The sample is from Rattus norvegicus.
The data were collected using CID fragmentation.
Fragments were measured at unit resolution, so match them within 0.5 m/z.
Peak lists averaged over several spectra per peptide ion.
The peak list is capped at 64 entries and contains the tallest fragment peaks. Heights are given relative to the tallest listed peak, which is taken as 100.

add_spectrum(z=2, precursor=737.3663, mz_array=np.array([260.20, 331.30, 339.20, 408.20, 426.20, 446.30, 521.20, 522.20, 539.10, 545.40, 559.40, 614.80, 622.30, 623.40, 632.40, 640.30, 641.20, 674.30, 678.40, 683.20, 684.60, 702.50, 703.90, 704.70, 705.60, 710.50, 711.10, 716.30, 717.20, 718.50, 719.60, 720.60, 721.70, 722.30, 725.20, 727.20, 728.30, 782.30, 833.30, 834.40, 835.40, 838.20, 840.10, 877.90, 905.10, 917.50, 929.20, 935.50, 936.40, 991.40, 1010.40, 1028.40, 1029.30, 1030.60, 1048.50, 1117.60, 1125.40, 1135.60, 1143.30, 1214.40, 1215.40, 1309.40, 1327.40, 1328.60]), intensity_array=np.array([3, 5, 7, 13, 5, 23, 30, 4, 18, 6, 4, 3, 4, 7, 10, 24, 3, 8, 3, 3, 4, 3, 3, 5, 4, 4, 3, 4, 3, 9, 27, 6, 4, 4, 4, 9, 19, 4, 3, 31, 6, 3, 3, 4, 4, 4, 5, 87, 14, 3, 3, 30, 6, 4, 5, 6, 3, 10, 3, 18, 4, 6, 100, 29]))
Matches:
1) Q[Gln->pyro-Glu]VQSLTC[Carbamidomethyl]EVDALK: 99%
PTMs: cyclisation to pyroglutamate on Q1 and carbamidomethylation on C7
Elemental formula: C62H104N16O23S
Monoisotopic mass: 1472.7181 Da
Bond coverage: 11 of 12
Species: Rattus norvegicus
Peaks accounted for: 1327.40 b12 | 935.50 y8 | 834.40 y7 | 521.20 b5-H2O | 1028.40 b9 | 1328.60 b12 iso1 | 640.30 b6 | 446.30 y4 | 728.30 parent-H2O++ | 539.10 b5 | 1214.40 b11 | 936.40 y8 iso1 | 408.20 b4-H2O | 632.40 y11++ | 1135.60 y10 | 674.30 y6 | 339.20 b3 | 1117.60 y10-H2O | 835.40 y7 iso1 | 1029.30 b9 iso1 | 545.40 y5 | 1048.50 y9 | 929.20 b8 | 426.20 b4 | 331.30 y3 | 622.30 b6-H2O | 1215.40 b11 iso1 | 917.50 y8-H2O | 1030.60 y9-H2O | 782.30 b7-H2O | 1010.40 b9-H2O | 1143.30 b10 | 1125.40 b10-H2O | 260.20 y2 | 641.20 b6 iso1